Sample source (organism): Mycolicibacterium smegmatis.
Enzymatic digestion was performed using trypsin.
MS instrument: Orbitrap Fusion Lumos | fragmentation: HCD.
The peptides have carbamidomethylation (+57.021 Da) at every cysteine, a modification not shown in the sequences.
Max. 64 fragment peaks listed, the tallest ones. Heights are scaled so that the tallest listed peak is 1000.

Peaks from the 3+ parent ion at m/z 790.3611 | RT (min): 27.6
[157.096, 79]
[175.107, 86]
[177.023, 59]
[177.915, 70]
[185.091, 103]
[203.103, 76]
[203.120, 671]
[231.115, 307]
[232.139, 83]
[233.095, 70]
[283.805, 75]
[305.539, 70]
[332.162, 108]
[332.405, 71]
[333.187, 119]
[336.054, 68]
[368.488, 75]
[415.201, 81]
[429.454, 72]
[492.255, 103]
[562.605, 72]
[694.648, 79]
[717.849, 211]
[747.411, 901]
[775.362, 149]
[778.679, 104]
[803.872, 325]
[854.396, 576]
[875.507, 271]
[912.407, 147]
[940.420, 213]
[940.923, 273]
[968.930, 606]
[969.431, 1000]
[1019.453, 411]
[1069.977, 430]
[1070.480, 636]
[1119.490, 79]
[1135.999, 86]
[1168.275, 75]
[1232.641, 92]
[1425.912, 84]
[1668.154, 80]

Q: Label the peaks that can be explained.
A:
| m/z | ion |
|---|---|
| 175.11 | internal TT-CO |
| 185.09 | internal TT-H2O |
| 203.10 | internal TT |
| 203.12 | a2 |
| 231.12 | b2 |
| 232.14 | y2 |
| 233.10 | internal MT |
| 332.16 | b3 |
| 333.19 | y3 |
| 415.20 | b4-H2O |
| 717.85 | y14(2+) |
| 747.41 | y7 |
| 775.36 | y15(2+) |
| 803.87 | y16(2+) |
| 854.40 | y17(2+) |
| 875.51 | y8 |
| 940.42 | y19(2+) |
| 940.92 | y19(2+) 13C |
| 968.93 | y20(2+) |
| 969.43 | y20(2+) 13C |
| 1019.45 | y21(2+) |
| 1069.98 | y22(2+) |
| 1070.48 | y22(2+) 13C |
| 1232.64 | y12 |

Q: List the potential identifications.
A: VMTTGGDTGDSDANGDKPGFITGR
Confidence: very strong, 99%